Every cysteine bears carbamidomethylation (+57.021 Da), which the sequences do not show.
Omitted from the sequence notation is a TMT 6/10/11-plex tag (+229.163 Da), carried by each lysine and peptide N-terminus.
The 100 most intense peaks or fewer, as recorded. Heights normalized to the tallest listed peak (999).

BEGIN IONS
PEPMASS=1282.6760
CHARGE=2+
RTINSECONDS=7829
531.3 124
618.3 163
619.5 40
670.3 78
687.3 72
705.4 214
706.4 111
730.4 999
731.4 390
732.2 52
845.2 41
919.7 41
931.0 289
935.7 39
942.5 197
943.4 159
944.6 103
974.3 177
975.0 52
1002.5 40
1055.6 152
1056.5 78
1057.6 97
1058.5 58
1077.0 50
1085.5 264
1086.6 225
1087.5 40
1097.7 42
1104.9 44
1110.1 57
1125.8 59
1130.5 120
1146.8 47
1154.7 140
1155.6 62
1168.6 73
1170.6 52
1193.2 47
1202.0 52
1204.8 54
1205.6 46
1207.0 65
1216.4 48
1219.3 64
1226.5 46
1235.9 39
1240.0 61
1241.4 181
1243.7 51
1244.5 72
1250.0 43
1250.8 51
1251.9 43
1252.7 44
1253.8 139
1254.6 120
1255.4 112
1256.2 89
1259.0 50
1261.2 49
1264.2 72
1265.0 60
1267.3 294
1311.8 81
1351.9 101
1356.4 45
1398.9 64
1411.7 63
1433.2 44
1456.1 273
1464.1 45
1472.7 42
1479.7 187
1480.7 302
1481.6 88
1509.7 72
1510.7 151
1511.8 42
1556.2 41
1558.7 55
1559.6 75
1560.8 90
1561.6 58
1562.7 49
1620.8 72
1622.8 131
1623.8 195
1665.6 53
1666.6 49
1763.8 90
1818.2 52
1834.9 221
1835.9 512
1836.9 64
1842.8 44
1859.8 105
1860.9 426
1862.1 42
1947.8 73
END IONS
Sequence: TSLSSPPWPEVVLPDPVEETR (99%)
Precursor mass error: +0.1 ppm
Intensity explained: 41%
Source protein: Large ribosomal subunit protein bL21m (MRPL21, Q7Z2W9)
Position in protein: 54-74
Residues whose order the peaks leave open: T1-L3, P6-W8, P9-E10, P16-R21
Explained peaks: b3 = 531.3, b4 = 618.3, b4+i = 619.5, b5-H2O = 687.3, b5 = 705.4, b5+i = 706.4, y6 = 730.4, y6+i = 731.4, y7 = 845.2, y8 = 942.5, y17^2 = 974.3, y9 = 1055.6, y9+i = 1056.5, a8 = 1057.6, b8 = 1085.5, b8+i = 1086.6, y10 or a9 = 1154.7, y11 = 1253.8, y11+i = 1254.6, b10 = 1311.8, y13 = 1479.7, b12 = 1509.7, b13 = 1622.8, b15 = 1834.9, y16-NH3 = 1842.8, y16 = 1859.8

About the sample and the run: Sample source (organism): Homo sapiens. Sample details: fraction: 5. Enzyme used for proteolysis: trypsin. Spectra from Orbitrap Fusion Lumos, fragmentation method CID. Expect fragment mass errors of up to 0.5 m/z.